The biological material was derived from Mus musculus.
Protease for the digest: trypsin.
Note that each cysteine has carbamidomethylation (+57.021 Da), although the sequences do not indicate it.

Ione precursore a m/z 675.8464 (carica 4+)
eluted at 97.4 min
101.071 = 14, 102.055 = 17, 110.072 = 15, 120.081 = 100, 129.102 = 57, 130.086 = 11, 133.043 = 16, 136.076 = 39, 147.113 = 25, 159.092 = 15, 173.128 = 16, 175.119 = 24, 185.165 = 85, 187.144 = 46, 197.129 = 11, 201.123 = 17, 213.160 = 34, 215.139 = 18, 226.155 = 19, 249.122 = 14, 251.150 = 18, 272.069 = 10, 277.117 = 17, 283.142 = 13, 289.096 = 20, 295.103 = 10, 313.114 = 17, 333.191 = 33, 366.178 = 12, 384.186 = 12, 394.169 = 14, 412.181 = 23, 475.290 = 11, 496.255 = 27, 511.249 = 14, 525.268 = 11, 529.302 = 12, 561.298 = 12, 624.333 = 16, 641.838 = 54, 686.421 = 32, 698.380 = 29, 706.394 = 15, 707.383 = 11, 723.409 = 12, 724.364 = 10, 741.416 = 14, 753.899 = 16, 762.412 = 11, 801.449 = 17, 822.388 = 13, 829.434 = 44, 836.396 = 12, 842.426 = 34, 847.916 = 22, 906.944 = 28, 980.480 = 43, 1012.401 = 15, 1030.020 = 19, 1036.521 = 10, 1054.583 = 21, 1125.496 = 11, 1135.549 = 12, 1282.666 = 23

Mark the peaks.
101.071 = imm Q, 102.055 = imm E, 110.072 = imm H, 120.081 = imm F, 129.102 = y1-H2O, 130.086 = y1-NH3, 133.043 = imm C(cam), 136.076 = imm Y, 147.113 = y1, 159.092 = imm W, 185.165 = a2, 213.160 = b2, 226.155 = internal-PK, 249.122 = internal-FE-CO, 277.117 = internal-FE, 289.096 = internal-CQ, 333.191 = y2, 496.255 = y3, 525.268 = b6-H2O, 624.333 = b7-H2O, 641.838 = y11(2+), 698.380 = y12(2+), 723.409 = b8-H2O, 741.416 = b8, 753.899 = y13-NH3(2+), 762.412 = y13(2+), 829.434 = y6, 842.426 = y14(2+), 906.944 = y15(2+), 980.480 = y16(2+), 1030.020 = y17(2+), 1054.583 = y8, 1282.666 = y11

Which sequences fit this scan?
LVEGGSVVFECQIGGNPKPHVYWK [0.99]